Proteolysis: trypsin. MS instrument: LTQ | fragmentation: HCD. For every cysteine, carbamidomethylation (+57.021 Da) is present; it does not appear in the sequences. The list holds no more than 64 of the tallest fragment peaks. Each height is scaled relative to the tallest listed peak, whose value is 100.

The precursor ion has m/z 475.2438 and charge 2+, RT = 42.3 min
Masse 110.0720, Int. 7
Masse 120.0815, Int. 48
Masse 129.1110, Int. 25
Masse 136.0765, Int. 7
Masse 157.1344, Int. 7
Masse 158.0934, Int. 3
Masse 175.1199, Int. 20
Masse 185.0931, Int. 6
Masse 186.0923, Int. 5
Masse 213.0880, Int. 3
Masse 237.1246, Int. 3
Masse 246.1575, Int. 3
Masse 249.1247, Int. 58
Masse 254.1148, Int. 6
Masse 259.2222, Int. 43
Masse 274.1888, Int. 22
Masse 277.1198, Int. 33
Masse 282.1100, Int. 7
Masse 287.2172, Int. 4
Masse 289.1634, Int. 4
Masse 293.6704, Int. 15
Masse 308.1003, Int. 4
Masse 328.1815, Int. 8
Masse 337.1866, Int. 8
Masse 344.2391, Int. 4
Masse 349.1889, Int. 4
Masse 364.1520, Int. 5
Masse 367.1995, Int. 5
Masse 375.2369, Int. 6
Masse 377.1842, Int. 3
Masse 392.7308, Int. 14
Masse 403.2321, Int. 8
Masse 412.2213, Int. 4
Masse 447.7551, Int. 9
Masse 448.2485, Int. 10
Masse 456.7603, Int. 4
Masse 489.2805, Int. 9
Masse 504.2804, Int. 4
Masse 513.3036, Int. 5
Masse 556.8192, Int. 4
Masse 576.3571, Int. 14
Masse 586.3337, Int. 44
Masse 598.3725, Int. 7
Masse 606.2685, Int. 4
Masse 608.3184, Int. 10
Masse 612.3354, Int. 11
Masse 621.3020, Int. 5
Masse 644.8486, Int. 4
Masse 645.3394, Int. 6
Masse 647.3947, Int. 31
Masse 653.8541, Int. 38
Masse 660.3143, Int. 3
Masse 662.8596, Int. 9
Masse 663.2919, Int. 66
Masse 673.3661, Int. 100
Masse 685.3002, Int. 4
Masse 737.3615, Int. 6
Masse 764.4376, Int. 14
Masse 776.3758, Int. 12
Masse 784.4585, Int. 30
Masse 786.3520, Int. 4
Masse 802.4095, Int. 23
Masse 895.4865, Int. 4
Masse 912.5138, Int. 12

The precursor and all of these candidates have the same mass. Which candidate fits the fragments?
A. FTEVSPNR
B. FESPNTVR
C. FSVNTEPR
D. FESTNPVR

Which one? B, FESPNTVR.

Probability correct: 99%
Peak identities:
ion	m/z
y1 +R	175.1199
y2 +V	274.1888
y3 +T	375.2369
y4 +N	489.2805
y5 +P	586.3337
y5++	293.6704
y6 +S	673.3661
y6++	337.1866
y7 +E	802.4095
b2 +FE	277.1198
b3 +S	364.1520
y1-NH3	158.0934
y6-H2O++	328.1815
a2	249.1247
SP internal	185.0931
PNTV internal	412.2213
immonium F	120.0815